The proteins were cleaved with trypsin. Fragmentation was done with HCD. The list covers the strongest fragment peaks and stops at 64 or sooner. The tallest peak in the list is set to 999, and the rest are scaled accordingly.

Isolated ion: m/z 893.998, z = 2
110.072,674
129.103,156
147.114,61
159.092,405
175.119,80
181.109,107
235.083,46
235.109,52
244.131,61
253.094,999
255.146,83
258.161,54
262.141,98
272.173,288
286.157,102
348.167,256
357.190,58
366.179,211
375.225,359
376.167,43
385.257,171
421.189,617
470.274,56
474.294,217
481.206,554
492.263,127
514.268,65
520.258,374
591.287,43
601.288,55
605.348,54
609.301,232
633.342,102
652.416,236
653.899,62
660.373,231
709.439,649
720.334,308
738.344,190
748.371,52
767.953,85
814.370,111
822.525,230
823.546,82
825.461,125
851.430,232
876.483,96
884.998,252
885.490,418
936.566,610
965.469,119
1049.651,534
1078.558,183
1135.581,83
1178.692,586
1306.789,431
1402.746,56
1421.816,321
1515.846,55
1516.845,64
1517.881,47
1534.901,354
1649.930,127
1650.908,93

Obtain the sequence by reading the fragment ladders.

The precursor at m/z 893.998 with charge 2+ has a neutral mass of 1785.981 Da.

y ladder, read from the C-terminal end, beginning with water plus a proton (19.018):
y1 175.119: +156.101 = R
y2 272.173: +97.054 = P
y3 385.257: +113.084 = L/I
y? 652.416: +267.159 = a stretch that the mass alone does not identify
y? 709.439: +57.023 = G
y? 822.525: +113.086 = L/I
y? 936.566: +114.041 = N
y? 1049.651: +113.085 = L/I
y? 1178.692: +129.041 = E
y? 1306.789: +128.097 = K
y? 1421.816: +115.027 = D
y? 1534.901: +113.085 = L/I
y? 1649.930: +115.029 = D
Taking the last y ion from MH+ leaves 137.06 = H

b ions, from the N-terminus, starting at a proton (1.007):
b2 253.094: +252.087 = maybe D + H; order not shown
b3 366.179: +113.085 = L/I
b4 481.206: +115.027 = D
b5 609.301: +128.095 = K
b6 738.344: +129.043 = E
b7 851.430: +113.086 = L/I
b8 965.469: +114.039 = N
b9 1078.558: +113.089 = L/I
b10 1135.581: +57.023 = G
b? 1402.746: +267.165 = a stretch that the mass alone does not identify
Subtracting water and the last b ion from MH+: 366.23 = a stretch that the mass alone does not identify

These steps get as far as HDLDKELNLG[267.165 Da]LPR, leaving the gaps open. L = Leu or Ile.

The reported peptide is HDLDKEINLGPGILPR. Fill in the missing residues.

Gap 267.165 -> PGI (267.158)
Peptide mass: 1785.974 Da (calculated).

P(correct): 99%
Peak assignments: y1 175.119; y2 272.173; y3 385.257; y6 652.416; y7 709.439; y8 822.525; y9 936.566; y10 1049.651; y11 1178.692; y12 1306.789; y12^2 653.899; y13 1421.816; y14 1534.901; y14^2 767.953; y15 1649.930; y15^2 825.461; b2 253.094; b3 366.179; b4 481.206; b5 609.301; b6 738.344; b7 851.430; b8 965.469; b9 1078.558; b10 1135.581; b13 1402.746; y2-17 255.146; y14-17 1517.881; b2-18 235.083; b3-18 348.167; b5-18 591.287; b6-18 720.334; precursor-18^2 884.998; precursor-17^2 885.490; DK internal 244.131; immonium H 110.072